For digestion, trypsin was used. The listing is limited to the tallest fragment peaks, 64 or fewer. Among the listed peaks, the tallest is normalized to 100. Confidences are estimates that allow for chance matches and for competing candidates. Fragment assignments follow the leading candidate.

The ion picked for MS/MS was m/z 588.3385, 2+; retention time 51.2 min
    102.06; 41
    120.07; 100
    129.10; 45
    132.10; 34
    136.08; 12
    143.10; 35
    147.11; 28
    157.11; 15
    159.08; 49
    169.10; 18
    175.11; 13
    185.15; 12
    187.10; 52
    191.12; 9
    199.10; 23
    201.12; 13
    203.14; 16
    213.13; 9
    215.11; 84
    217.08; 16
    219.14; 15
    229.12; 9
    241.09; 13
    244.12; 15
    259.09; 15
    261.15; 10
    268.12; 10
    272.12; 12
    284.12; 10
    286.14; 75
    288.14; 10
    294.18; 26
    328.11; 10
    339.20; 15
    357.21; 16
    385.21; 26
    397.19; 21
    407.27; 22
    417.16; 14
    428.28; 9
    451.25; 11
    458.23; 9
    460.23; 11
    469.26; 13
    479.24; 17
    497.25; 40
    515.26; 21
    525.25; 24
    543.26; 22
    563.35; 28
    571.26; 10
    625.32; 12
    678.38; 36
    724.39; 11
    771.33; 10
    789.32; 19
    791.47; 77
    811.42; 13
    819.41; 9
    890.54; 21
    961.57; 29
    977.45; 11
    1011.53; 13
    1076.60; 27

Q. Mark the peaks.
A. 407.27 -> y3 | 563.35 -> y5 | 678.38 -> y6 | 791.47 -> y7 | 890.54 -> y8 | 961.57 -> y9 | 1076.60 -> y10 | 215.11 -> b2 | 286.14 -> b3 | 385.21 -> b4 | 268.12 -> b3-H2O | 357.21 -> a4 | 272.12 -> DGV internal

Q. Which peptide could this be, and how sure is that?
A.
1. VDAVIDGVLFK | 99%

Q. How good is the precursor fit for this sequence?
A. Calculated m/z: 588.3372; error: +2.3 ppm.